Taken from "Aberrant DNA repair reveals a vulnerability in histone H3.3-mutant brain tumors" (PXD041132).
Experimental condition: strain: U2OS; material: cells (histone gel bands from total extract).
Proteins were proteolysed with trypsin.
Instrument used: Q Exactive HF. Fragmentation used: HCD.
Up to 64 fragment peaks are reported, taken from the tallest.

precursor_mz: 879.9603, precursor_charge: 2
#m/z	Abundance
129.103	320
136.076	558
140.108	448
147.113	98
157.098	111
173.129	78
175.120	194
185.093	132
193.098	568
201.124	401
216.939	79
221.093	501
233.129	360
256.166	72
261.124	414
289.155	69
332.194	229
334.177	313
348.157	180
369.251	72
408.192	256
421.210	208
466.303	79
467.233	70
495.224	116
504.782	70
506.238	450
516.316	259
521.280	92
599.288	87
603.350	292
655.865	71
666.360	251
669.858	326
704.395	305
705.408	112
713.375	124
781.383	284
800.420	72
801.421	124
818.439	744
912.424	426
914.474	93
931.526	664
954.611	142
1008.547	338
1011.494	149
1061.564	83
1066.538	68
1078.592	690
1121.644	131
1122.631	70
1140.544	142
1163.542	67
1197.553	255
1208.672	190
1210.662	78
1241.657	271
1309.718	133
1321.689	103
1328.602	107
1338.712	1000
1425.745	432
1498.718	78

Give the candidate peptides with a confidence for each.
GYISPYFINTSK(prop)GQK
Reliability: strong, 90%
Next best: none

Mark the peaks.
y11 at 1338.712 | y7 at 818.439 | y9 at 1078.592 | y8 at 931.526 | a2 at 193.098 | Imm-Y at 136.076 | b2 at 221.093 | y12 at 1425.745 | PY internal at 261.124 | IS internal at 201.124 | PY-CO internal at 233.129 | y11++ at 669.858 | y1-H2O at 129.103 | b3 at 334.177 | y6 at 704.395 | y5 at 603.350 | y10 at 1241.657 | y4 at 516.316 | PYF internal at 408.192 | y3 at 332.194 | b4 at 421.210 | SPY internal at 348.157 | SP internal at 185.093 | y7-NH3 at 801.421 | y12++ at 713.375 | SPYF internal at 495.224 | SP-CO internal at 157.098 | y11-NH3 at 1321.689 | y1 at 147.113 | PYFI internal at 521.280 | y9-NH3 at 1061.564 | IS-CO internal at 173.129